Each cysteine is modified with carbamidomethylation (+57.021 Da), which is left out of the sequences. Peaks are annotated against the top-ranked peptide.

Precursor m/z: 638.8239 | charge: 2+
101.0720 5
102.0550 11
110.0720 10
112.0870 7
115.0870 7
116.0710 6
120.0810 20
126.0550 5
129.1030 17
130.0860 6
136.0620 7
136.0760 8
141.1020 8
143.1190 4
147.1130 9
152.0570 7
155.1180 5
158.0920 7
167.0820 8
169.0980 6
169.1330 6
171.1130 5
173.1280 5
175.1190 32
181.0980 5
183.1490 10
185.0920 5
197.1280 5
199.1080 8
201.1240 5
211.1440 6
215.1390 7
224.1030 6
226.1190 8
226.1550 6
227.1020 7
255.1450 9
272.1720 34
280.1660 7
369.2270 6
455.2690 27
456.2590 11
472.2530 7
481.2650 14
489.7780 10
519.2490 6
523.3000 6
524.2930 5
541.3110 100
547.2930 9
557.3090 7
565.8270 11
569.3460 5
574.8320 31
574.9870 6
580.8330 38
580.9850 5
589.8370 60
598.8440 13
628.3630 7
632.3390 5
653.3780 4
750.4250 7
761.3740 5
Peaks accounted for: {"112.0870": "imm R-NH3", "158.0920": "y1-NH3", "173.1280": "a2", "175.1190": "y1", "201.1240": "b2", "255.1450": "y2-NH3", "272.1720": "y2", "455.2690": "y8++", "456.2590": "y4", "489.7780": "y9-H3PO4++", "569.3460": "y5", "589.8370": "p-H3PO4++"}
What it could be: {"LSS(+79.97)PSRIPSPR": 0.65, "LSRS(+79.97)PSLSPPR": 0.10}

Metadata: The sample is from Neurospora crassa. The protein sample was treated with trypsin for digestion. Data were collected on Q Exactive.